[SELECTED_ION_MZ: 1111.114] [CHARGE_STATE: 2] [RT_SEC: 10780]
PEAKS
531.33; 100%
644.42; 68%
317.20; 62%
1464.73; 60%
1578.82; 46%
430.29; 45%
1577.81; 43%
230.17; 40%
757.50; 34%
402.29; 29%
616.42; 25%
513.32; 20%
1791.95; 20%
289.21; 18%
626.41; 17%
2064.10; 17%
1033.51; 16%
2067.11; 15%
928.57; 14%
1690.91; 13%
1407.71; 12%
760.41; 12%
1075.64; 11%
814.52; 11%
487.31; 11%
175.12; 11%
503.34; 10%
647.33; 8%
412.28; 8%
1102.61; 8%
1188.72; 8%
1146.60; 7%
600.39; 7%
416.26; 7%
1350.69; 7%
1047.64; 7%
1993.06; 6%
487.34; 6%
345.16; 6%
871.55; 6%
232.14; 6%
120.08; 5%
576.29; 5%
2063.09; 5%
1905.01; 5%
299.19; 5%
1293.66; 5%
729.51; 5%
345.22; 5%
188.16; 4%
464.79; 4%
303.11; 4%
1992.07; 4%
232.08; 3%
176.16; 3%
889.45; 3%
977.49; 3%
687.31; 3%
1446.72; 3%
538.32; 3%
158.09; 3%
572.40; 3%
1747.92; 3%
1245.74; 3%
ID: [TMT6plex]-SITIIGGGFLGSELAC[Carbamidomethyl]ALGR
How sure: 99%
Modified residues: a TMT 6/10/11-plex tag on the N-terminus and carbamidomethylation on C16
Elemental formula: C95[13C]4H166N25[15N]O29S
Monoisotopic mass: 2220.2139 Da
Matched intensity: 89%
Backbone bonds with an ion: 19 of 19
Precursor neutral mass: 2220.213 Da
Stretches of unproven order: none
What each peak is: y1 (175.12); y2 (232.14); y3 (345.22); y4 (416.26); y5 (576.29); y6 (647.33); y7 (760.41); y8 (889.45); y10 (1033.51); y11 (1146.60); y12 (1293.66); y13 (1350.69); y14 (1407.71); y15 (1464.73); y16 (1577.81); y17 (1690.91); y18 (1791.95); y19 (1905.01); b1 (317.20); b2 (430.29); b3 (531.33); b4 (644.42); b5 (757.50); b6 (814.52); b7 (871.55); b8 (928.57); b9 (1075.64); b10 (1188.72); b11 (1245.74); y1-NH3 (158.09); y15-H2O (1446.72); b2-H2O (412.28); b3-H2O (513.32); b4-H2O (626.41); a1 (289.21); a2 (402.29); a3 (503.34); a4 (616.42); a5 (729.51); a9 (1047.64); precursor-NH3++ (1102.61); int. AC[Carbamidomethyl] (232.08); int. AC[Carbamidomethyl]A (303.11); int. LAC[Carbamidomethyl] (345.16); imm(F) (120.08); intact tag (230.17); y16 M+1 (1578.82)

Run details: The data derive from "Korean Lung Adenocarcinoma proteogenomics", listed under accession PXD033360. The sample was sourced from Homo sapiens. The peptides come from proteins digested with trypsin. Run on Q Exactive, fragmented with HCD.